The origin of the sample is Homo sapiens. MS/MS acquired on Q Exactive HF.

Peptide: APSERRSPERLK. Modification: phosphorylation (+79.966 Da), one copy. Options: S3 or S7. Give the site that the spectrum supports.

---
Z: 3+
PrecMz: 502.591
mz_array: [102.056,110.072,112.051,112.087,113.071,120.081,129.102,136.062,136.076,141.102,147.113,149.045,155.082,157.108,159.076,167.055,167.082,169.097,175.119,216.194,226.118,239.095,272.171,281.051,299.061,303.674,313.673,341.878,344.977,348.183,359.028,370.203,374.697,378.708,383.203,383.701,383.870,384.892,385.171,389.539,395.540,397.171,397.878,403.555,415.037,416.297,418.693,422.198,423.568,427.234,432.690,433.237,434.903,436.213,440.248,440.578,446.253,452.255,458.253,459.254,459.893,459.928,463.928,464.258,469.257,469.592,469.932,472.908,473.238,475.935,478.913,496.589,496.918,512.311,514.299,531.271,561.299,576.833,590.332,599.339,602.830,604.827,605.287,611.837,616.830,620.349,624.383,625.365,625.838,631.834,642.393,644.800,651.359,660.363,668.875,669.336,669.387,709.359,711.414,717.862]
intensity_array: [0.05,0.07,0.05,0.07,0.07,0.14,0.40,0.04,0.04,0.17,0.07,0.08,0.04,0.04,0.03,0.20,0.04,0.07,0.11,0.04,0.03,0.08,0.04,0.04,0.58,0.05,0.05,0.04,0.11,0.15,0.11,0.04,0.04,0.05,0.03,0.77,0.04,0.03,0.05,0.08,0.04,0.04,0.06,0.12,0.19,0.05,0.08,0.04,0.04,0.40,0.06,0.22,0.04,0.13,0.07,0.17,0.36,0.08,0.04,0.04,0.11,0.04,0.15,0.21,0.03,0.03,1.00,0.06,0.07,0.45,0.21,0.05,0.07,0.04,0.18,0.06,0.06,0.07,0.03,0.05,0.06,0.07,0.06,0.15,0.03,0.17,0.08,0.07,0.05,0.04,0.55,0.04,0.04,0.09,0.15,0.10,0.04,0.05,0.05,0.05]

Position of the modification: S7. Written out: APSERRS[Phospho]PERLK. A fit to b4 at 385.171 and y8^2 at 561.299 is obtained with S7 and not with S3.

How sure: near certain, 99%
Assigned peaks:
- prec-H3PO4^3, 469.93
- b7-H3PO4^2, 383.70
- y5, 642.39
- y1-H2O, 129.10
- y11^3, 478.91
- a2, 141.10
- y10-H3PO4^2, 620.35
- y11-H3PO4^2, 668.88
- y10^2, 669.34
- y5-H2O, 624.38
- prec-NH3^3, 496.92
- b2, 169.10
- y5-NH3, 625.37
- y1, 147.11
- Imm-R-NH3, 112.09
- y9-H3PO4^2, 576.83
- y8^2, 561.30
- b7^2, 432.69
- b4, 385.17
- y11^2, 717.86
- y6-H3PO4, 711.41
- Imm-E, 102.06
- y3, 416.30
- prec-H2O^3, 496.59
- y11-H3PO4^2 M+1, 669.39
- y8-H3PO4^2, 512.31
- internal-PER, 383.20